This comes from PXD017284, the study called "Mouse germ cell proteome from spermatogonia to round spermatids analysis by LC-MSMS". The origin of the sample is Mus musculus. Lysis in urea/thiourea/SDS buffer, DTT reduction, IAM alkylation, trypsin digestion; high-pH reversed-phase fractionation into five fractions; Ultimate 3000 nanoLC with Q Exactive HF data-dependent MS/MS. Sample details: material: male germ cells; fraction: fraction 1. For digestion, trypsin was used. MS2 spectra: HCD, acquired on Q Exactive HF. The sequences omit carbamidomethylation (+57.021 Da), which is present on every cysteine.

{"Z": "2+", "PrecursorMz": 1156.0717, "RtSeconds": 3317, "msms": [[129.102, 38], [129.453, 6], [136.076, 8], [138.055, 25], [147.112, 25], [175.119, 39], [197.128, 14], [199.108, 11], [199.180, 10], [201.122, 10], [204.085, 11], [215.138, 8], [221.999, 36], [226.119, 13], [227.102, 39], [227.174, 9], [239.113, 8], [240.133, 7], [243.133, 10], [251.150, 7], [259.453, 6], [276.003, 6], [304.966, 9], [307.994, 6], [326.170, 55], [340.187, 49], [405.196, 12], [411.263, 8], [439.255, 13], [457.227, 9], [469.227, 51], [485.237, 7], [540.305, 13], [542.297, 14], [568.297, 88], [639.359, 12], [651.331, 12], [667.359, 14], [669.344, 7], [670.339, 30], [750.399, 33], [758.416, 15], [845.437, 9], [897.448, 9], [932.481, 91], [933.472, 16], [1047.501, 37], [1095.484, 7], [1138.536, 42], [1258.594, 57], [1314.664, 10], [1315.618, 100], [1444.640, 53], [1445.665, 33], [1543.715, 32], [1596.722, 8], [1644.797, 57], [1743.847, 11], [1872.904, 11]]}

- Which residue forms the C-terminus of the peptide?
  R, arginine.

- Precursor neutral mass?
  2310.129 Da, obtained as 2 × (m/z − 1.00728).

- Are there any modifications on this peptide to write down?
  Yes, specifically deamidation on N13.

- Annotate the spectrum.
  175.119 y1 +R | 758.416 y7 | 845.437 y8 +S | 932.481 y9 +S | 1047.501 y10 +N[Deamidated] | 1258.594 y12 +PN | 1315.618 y13 +G | 1444.640 y14 +E | 1543.715 y15 +V | 1644.797 y16 +T | 1743.847 y17 +V | 1872.904 y18 +E | 197.128 b2 +VP | 326.170 b3 +E | 439.255 b4 +I | 568.297 b5 +E | 667.359 b6 +V | 750.399 b7-H2O | 540.305 a5 | 199.108 int(PE-CO) | 201.122 int(VT) | 215.138 int(EI-CO) | 226.119 int(PQ) | 227.102 int(PE) | 243.133 int(EI) | 340.187 int(PEI) | 469.227 int(PEIE) | 485.237 int(PQTSA) | 669.344 int(PEIEVT)

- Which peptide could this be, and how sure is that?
  VPEIEVTVEGPNN[Deamidated]SSPQTSAVR
Confidence: 95%
Other contenders: none

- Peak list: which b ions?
  b2, b3, b4, b5 and b6.

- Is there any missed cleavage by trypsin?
  Missed cleavages: none.

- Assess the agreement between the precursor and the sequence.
  Taking 1156.0742 as the calculated m/z, the error equals -2.2 ppm.

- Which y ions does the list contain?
  y1, y7, y8, y9, y10, y12, y13, y14, y15, y16, y17 and y18.